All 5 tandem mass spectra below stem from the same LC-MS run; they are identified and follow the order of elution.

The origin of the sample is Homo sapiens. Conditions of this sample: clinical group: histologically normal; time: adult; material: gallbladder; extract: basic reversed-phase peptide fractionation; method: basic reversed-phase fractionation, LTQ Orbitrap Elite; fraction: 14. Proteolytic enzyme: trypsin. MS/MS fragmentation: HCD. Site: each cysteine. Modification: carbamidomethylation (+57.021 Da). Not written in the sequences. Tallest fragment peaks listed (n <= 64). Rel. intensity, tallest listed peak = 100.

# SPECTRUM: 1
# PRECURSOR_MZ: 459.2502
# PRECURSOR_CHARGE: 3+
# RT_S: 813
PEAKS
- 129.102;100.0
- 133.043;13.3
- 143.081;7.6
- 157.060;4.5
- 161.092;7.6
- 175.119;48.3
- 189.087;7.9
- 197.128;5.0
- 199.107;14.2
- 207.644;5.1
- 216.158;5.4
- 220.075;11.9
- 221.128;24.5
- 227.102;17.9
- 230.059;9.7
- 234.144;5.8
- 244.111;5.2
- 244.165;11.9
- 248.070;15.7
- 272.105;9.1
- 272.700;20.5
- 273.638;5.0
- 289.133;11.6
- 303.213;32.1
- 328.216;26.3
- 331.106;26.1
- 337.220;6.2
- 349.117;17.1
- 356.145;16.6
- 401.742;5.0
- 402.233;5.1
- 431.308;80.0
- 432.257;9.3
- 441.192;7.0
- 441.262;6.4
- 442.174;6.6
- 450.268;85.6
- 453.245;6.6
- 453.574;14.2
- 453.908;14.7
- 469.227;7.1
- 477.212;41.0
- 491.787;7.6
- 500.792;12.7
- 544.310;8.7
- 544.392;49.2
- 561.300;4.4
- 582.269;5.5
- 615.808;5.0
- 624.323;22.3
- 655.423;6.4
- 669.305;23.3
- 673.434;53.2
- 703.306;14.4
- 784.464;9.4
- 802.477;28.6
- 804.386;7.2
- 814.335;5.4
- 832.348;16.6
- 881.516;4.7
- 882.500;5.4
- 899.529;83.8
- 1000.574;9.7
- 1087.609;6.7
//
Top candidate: KCSTPEEIKKR
Estimated confidence: 99%
Competing matches: none
Formula: C57H102N18O19S | Precursor error: -0.1 ppm | Precursor neutral mass: 1374.729 Da
Explained peaks: 133.043 imm. C(cam); 161.092 int ST-28; 175.119 y1; 189.087 int ST; 199.107 int TP; 207.644 y3-17^2; 216.158 y3^2; 220.075 int CS-28; 227.102 int PE; 230.059 int CS-18; 248.070 int CS; 272.105 b2-17; 272.700 y4^2; 289.133 b2; 303.213 y2; 328.216 y5-18^2; 331.106 int CST-18; 337.220 y5^2; 349.117 int CST; 356.145 int PEE; 401.742 y6^2; 431.308 y3; 441.262 y7-18^2; 450.268 y7^2; 453.245 p-18^3; 453.574 p-17^3; 453.908 p-17^3 isotope; 469.227 int PEEI; 477.212 b4; 491.787 y8-18^2; 500.792 y8^2; 544.310 y9^2; 544.392 y4; 615.808 y10-17^2; 624.323 y10^2; 655.423 y5-18; 673.434 y5; 703.306 b6; 784.464 y6-18; 802.477 y6; 814.335 b7-18; 832.348 b7; 881.516 y7-18; 882.500 y7-17; 899.529 y7; 1000.574 y8; 1087.609 y9

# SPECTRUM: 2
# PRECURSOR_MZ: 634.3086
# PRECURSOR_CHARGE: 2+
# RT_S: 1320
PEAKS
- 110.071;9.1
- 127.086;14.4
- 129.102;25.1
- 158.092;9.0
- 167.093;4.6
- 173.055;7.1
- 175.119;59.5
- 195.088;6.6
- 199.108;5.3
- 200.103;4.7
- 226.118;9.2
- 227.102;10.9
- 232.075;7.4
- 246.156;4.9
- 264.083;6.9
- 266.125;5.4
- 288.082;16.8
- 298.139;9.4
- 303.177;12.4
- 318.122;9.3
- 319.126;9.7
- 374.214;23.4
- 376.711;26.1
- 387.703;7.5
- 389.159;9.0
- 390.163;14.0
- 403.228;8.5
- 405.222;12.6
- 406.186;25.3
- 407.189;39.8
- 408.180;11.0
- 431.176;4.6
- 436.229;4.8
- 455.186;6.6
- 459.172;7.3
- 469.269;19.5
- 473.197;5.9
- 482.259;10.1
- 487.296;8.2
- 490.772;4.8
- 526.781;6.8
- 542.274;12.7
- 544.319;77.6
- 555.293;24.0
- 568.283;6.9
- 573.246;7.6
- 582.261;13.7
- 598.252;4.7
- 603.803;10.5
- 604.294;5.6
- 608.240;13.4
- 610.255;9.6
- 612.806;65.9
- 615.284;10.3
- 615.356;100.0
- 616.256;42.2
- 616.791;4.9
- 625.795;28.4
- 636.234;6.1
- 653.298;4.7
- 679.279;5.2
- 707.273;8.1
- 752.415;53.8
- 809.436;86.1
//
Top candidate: (+43.01)-N(+0.98)GDKGHAGLAGAR
Estimated confidence: 99%
Competing matches: none
Formula: C50H82N20O19 | Precursor error: -3.0 ppm | Precursor neutral mass: 1266.603 Da
Explained peaks: 110.071 imm. H; 158.092 y1-17; 167.093 int GH-28; 173.055 int GD; 175.119 y1; 195.088 int GH; 200.103 int AGA; 246.156 y2; 266.125 int GHA; 303.177 y3; 374.214 y4; 376.711 y8^2; 405.222 y9^2; 469.269 y10^2; 487.296 y5; 526.781 y11^2; 544.319 y6; 555.293 y12^2; 615.356 y7; 625.795 p-17^2; 636.234 b6-17; 707.273 b7-17; 752.415 y8; 809.436 y9

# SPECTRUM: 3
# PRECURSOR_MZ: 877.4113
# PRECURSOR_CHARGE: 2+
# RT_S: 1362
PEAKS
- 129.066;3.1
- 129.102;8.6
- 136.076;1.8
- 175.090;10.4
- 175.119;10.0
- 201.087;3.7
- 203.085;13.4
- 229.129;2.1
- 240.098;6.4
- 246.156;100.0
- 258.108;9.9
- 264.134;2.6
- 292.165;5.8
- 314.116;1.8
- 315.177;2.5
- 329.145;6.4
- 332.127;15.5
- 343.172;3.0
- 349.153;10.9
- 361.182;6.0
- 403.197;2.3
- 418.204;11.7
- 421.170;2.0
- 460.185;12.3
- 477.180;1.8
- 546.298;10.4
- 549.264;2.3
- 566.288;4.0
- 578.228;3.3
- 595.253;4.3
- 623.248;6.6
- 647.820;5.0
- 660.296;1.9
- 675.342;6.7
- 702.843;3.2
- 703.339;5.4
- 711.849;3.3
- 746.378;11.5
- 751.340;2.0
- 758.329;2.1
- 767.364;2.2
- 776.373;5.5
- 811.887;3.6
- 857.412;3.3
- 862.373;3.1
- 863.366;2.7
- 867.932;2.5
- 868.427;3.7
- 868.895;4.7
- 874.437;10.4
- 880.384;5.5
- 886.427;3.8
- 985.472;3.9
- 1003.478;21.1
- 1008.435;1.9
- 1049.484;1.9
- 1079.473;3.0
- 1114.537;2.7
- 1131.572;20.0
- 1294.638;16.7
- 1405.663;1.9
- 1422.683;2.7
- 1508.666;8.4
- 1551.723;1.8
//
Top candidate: MAEQYKEQAEKGN(+0.98)AR
Estimated confidence: 99%
Competing matches: none
Formula: C72H116N22O27S | Precursor error: -1.2 ppm | Precursor neutral mass: 1752.808 Da
Explained peaks: 136.076 imm. Y; 175.090 a2; 175.119 y1; 201.087 int AE; 203.085 b2; 229.129 y2-17; 240.098 int EQ-18; 246.156 y2; 258.108 int EQ; 292.165 int YK; 314.116 b3-18; 329.145 int AEQ; 332.127 b3; 343.172 y3-18; 361.182 y3; 418.204 y4; 421.170 int EQY; 460.185 b4; 546.298 y5; 549.264 int EQYK; 566.288 y10^2; 595.253 a5; 623.248 b5; 647.820 y11^2; 660.296 b11-17^2; 675.342 y6; 702.843 y12-18^2; 703.339 y12-17^2; 711.849 y12^2; 746.378 y7; 751.340 b6; 767.364 y13-18^2; 776.373 y13^2; 811.887 y14^2; 857.412 y8-17; 862.373 b7-18; 863.366 b7-17; 868.895 p-17^2; 874.437 y8; 880.384 b7; 985.472 y9-18; 1003.478 y9; 1008.435 b8; 1079.473 b9; 1114.537 y10-17; 1131.572 y10; 1294.638 y11; 1405.663 y12-17; 1422.683 y12; 1508.666 b13; 1551.723 y13

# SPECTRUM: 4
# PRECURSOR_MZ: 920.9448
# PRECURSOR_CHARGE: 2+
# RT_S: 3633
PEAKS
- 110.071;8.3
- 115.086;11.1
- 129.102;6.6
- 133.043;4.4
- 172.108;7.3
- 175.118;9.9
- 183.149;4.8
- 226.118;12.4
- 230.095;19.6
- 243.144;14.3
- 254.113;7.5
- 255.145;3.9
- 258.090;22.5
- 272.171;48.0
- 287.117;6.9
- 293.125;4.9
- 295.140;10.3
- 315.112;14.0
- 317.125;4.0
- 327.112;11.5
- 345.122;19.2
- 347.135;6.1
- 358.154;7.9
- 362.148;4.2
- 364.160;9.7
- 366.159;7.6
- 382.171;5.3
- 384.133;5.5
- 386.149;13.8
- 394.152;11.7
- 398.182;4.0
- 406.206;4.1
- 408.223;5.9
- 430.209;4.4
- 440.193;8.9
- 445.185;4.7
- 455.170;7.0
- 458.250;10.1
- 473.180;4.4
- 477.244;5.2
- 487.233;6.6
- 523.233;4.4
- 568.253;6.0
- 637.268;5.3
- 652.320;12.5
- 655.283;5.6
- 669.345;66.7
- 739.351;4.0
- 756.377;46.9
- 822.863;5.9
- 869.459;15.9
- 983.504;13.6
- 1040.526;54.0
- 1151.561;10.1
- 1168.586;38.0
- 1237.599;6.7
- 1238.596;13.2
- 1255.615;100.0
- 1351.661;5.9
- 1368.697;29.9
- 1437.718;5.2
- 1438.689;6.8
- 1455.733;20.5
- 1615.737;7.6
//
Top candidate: AGPCSLSQGNLSPNWPR
Estimated confidence: 99%
Competing matches: none
Formula: C78H121N25O25S | Precursor error: +3.5 ppm | Precursor neutral mass: 1839.875 Da
Explained peaks: 133.043 imm. C(cam); 175.118 y1; 226.118 b3; 230.095 int PC-28; 255.145 y2-17; 258.090 int PC; 272.171 y2; 315.112 int GPC; 327.112 int PCS-18; 345.122 int PCS; 358.154 a4; 386.149 b4; 398.182 int PNW; 445.185 a5; 455.170 b5-18; 458.250 y3; 473.180 b5; 568.253 b6-18; 652.320 y5-17; 655.283 b7-18; 669.345 y5; 739.351 y6-17; 756.377 y6; 869.459 y7; 983.504 y8; 1040.526 y9; 1151.561 y10-17; 1168.586 y10; 1237.599 y11-18; 1238.596 y11-17; 1255.615 y11; 1351.661 y12-17; 1368.697 y12; 1437.718 y13-18; 1455.733 y13

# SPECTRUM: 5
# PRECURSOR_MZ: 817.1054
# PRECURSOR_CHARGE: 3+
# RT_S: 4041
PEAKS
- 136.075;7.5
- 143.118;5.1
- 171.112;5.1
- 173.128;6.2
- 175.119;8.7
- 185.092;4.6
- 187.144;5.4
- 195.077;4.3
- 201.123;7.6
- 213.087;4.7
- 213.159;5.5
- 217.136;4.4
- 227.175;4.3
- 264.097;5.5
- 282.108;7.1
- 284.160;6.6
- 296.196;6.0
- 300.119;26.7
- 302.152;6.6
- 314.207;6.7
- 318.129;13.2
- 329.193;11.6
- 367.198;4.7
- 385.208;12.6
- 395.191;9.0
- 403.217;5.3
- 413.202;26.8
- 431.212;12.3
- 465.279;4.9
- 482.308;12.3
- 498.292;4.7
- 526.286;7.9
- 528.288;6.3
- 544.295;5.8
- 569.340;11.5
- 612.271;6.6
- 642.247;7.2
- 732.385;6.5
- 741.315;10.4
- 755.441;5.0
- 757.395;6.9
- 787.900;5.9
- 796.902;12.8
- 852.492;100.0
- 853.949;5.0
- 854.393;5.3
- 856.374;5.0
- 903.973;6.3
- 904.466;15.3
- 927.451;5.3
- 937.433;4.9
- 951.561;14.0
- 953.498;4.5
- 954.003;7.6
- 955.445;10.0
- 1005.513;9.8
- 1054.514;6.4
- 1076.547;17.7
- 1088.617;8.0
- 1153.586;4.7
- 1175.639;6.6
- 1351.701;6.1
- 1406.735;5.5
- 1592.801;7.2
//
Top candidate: ETSLIVTIQ(+0.98)GSGSSHVPSVSPPIR
Estimated confidence: 99%
Competing matches: none
Formula: C106H177N29O37 | Precursor error: +3.4 ppm | Precursor neutral mass: 2448.294 Da
Explained peaks: 173.128 int SL-28; 175.119 y1; 185.092 int PS; 201.123 int SL; 213.087 b2-18; 213.159 int IV; 227.175 int LI; 284.160 int VPS; 296.196 int SLI-18; 300.119 b3-18; 314.207 int SLI; 318.129 b3; 403.217 a4; 413.202 b4-18; 431.212 b4; 465.279 y4-17; 482.308 y4; 526.286 b5-18; 544.295 b5; 569.340 y5; 732.385 y15^2; 755.441 y7; 787.900 y16-18^2; 796.902 y16^2; 852.492 y8; 903.973 y18^2; 951.561 y9; 953.498 y19^2; 954.003 y19^2 isotope; 1088.617 y10; 1406.735 y14; 1592.801 y16